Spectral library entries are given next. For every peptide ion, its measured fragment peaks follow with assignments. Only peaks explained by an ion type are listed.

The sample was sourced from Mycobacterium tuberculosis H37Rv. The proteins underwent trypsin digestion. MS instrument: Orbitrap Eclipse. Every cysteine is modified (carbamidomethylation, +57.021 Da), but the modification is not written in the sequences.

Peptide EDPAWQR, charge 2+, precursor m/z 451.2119
m/z 141.10, Int. 23 (internal-PA-CO); m/z 157.11, Int. 2 (y1-H2O); m/z 158.09, Int. 3 (y1-NH3); m/z 159.09, Int. 16 (W immonium)
m/z 169.10, Int. 15 (internal-PA); m/z 175.12, Int. 25 (y1); m/z 185.09, Int. 2 (internal-DP-CO); m/z 213.09, Int. 2 (internal-DP)
m/z 217.08, Int. 12 (a2); m/z 227.07, Int. 15 (b2-H2O); m/z 245.08, Int. 9 (b2); m/z 258.12, Int. 2 (internal-AW)
m/z 284.12, Int. 3 (internal-DPA); m/z 285.17, Int. 2 (y2-H2O); m/z 286.15, Int. 10 (y2-NH3); m/z 303.18, Int. 34 (y2)
m/z 315.15, Int. 3 (internal-WQ); m/z 320.66, Int. 4 (y5-NH3 2+); m/z 324.12, Int. 21 (b3-H2O); m/z 329.18, Int. 83 (y5 2+)
m/z 355.18, Int. 5 (internal-PAW); m/z 395.15, Int. 3 (b4-H2O); m/z 472.23, Int. 9 (y3-NH3); m/z 483.23, Int. 3 (internal-PAWQ)
m/z 489.26, Int. 99 (y3); m/z 543.27, Int. 6 (y4-NH3); m/z 560.29, Int. 100 (y4); m/z 640.32, Int. 6 (y5-NH3)
m/z 657.35, Int. 93 (y5)
Estimated probability: 0.99

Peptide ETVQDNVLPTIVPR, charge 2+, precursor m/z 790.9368
m/z 173.13, Int. 4 (internal-TV-CO); m/z 175.12, Int. 14 (y1); m/z 183.11, Int. 3 (internal-TV-H2O); m/z 199.11, Int. 3 (internal-PT)
m/z 201.12, Int. 4 (internal-TV); m/z 203.10, Int. 4 (a2); m/z 213.09, Int. 13 (b2-H2O); m/z 228.13, Int. 7 (internal-VQ)
m/z 231.10, Int. 6 (b2); m/z 244.09, Int. 9 (internal-QD); m/z 255.15, Int. 10 (y2-NH3); m/z 272.17, Int. 25 (y2)
m/z 294.18, Int. 5 (internal-LPT-H2O); m/z 312.16, Int. 9 (b3-H2O); m/z 312.19, Int. 7 (internal-LPT); m/z 329.15, Int. 5 (internal-DNV)
m/z 329.18, Int. 4 (internal-TVQ); m/z 343.16, Int. 4 (internal-VQD); m/z 354.21, Int. 4 (y3-NH3); m/z 358.14, Int. 8 (internal-QDN)
m/z 371.24, Int. 14 (y3); m/z 411.26, Int. 6 (internal-VLPT); m/z 457.21, Int. 5 (internal-VQDN); m/z 484.33, Int. 4 (y4)
m/z 555.24, Int. 5 (b5-H2O); m/z 585.37, Int. 6 (y5); m/z 664.42, Int. 4 (y6-H2O); m/z 682.43, Int. 100 (y6)
m/z 768.35, Int. 7 (b7-H2O); m/z 786.37, Int. 4 (b7); m/z 795.51, Int. 57 (y7); m/z 894.58, Int. 18 (y8)
m/z 1008.62, Int. 29 (y9); m/z 1123.65, Int. 33 (y10); m/z 1234.68, Int. 8 (y11-NH3); m/z 1251.71, Int. 16 (y11)
Estimated probability: 0.99

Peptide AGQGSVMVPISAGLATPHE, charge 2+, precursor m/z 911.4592
m/z 186.09, Int. 3 (internal-GQ); m/z 235.12, Int. 9 (internal-PH); m/z 257.12, Int. 6 (b3); m/z 285.12, Int. 14 (y2)
m/z 298.18, Int. 4 (internal-PIS); m/z 314.15, Int. 8 (b4); m/z 318.15, Int. 4 (internal-SVM); m/z 364.16, Int. 4 (y3-H2O)
m/z 375.17, Int. 5 (internal-GSVM); m/z 382.17, Int. 37 (y3); m/z 384.15, Int. 4 (b5-NH3); m/z 426.24, Int. 3 (internal-PISAG)
m/z 465.21, Int. 7 (y4-H2O); m/z 482.24, Int. 16 (b6-H2O); m/z 483.22, Int. 13 (y4); m/z 500.25, Int. 6 (b6)
m/z 554.26, Int. 7 (y5); m/z 613.28, Int. 16 (b7-H2O); m/z 631.29, Int. 10 (b7); m/z 724.36, Int. 11 (y7)
m/z 730.36, Int. 6 (b8); m/z 795.40, Int. 7 (y8); m/z 882.43, Int. 12 (y9); m/z 1074.55, Int. 11 (y11-H2O)
m/z 1092.57, Int. 100 (y11); m/z 1191.64, Int. 18 (y12); m/z 1322.68, Int. 18 (y13); m/z 1421.75, Int. 4 (y14)
Estimated probability: 0.99